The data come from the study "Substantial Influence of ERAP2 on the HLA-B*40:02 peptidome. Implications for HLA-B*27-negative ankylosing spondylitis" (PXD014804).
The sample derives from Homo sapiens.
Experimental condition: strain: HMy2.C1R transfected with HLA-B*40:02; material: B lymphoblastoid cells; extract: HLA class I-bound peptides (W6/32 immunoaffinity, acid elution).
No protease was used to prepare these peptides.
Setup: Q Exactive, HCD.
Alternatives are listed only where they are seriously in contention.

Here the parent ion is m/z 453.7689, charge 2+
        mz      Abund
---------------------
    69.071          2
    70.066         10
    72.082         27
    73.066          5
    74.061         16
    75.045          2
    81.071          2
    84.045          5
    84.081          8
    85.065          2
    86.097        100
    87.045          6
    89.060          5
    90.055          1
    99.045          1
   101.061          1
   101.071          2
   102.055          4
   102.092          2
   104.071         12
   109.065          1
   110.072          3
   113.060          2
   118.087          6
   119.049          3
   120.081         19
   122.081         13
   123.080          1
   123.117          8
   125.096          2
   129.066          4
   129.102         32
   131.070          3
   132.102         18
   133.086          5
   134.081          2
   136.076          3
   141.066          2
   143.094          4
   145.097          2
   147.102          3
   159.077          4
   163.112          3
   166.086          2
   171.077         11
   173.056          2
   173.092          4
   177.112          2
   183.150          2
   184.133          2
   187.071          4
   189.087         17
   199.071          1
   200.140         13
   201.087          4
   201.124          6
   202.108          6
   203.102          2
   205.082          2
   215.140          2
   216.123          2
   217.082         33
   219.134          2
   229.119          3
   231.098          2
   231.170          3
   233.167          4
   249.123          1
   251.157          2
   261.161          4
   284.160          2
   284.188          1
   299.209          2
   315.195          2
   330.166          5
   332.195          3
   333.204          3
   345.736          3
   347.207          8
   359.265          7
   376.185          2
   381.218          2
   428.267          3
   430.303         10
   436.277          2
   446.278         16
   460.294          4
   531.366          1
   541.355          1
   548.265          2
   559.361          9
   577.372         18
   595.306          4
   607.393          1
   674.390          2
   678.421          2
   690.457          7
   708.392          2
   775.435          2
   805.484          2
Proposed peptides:
- TDIFAKVL	0.99
PTMs: none
Formula: C43H71N9O12
Calculated mass: 905.5222 Da
Precursor neutral mass: 905.523 Da
Residues whose order the peaks leave open: none
Peak annotations: y1 132.10 | y2 231.17 | y3 359.27 | y4 430.30 | y5 577.37 | y6 690.46 | y6++ 345.74 | y7 805.48 | b2 217.08 | b3 330.17 | b5 548.27 | b7 775.44 | b2-H2O 199.07 | a1 74.06 | a2 189.09 | int(AK) 200.14 | int(DI-CO) 201.12 | int(DI) 229.12 | int(IF-CO) 233.17 | int(IF) 261.16 | int(AKV) 299.21 | int(IFA) 332.20 | int(FAK) 347.21 | int(DIF) 376.19 | int(FAKV) 446.28 | int(IFAK) 460.29 | imm(V) 72.08 | imm(K-NH3) 84.08 | imm(L/I) 86.10 | imm(F) 120.08